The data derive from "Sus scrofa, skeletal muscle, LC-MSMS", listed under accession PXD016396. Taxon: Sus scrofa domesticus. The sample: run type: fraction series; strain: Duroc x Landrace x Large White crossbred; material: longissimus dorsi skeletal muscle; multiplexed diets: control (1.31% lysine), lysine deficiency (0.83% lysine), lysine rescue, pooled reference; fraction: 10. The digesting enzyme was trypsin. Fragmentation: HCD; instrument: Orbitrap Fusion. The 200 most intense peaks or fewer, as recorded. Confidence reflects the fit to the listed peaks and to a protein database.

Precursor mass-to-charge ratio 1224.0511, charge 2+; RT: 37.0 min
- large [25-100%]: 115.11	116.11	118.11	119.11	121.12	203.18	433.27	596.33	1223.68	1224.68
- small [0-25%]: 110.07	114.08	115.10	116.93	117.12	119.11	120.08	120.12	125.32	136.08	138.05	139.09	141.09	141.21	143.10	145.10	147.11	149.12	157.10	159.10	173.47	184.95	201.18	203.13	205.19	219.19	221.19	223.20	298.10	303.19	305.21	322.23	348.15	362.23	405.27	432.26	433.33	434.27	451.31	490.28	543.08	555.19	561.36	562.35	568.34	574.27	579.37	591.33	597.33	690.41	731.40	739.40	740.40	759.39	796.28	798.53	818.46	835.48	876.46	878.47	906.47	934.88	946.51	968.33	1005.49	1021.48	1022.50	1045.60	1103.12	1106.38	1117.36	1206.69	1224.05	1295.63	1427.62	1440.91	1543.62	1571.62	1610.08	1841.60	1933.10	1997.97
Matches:
- (itraq8)-QYYFDC(cam)TC(cam)EHC(cam)QK(itraq8) [very high, 99%]
Modifications: an iTRAQ 8-plex tag on the N-terminus, carbamidomethylation on C6, carbamidomethylation on C8, carbamidomethylation on C11 and an iTRAQ 8-plex tag on K13 | Mass error: -3.6 ppm | Share of listed intensity explained: 58% | Bonds covered: 10 of 12 | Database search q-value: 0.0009 | Neutral mass: 2446.088 Da | Order not fixed by the main ion series: C6-C8
Fragment ions:
| m/z | ion |
|---|---|
| 110.07 | immonium H |
| 115.11 | reporter ion |
| 116.11 | reporter ion |
| 117.12 | reporter ion |
| 118.11 | reporter ion |
| 119.11 | reporter ion |
| 119.11 | reporter ion |
| 120.12 | reporter ion |
| 121.12 | reporter ion |
| 136.08 | immonium Y |
| 305.21 | intact tag |
| 405.27 | a1 |
| 433.27 | b1 |
| 434.27 | b1 isotope |
| 451.31 | y1 |
| 561.36 | y2-H2O |
| 562.35 | y2-NH3 |
| 568.34 | a2 |
| 574.27 | y6-H2O 2+ |
| 579.37 | y2 |
| 596.33 | b2 |
| 597.33 | b2 isotope |
| 731.40 | a3 |
| 739.40 | y3 |
| 740.40 | y3 isotope |
| 759.39 | b3 |
| 876.46 | y4 |
| 906.47 | b4 |
| 934.88 | b11 2+ |
| 1005.49 | y5 |
| 1021.48 | b5 |
| 1571.62 | b9 |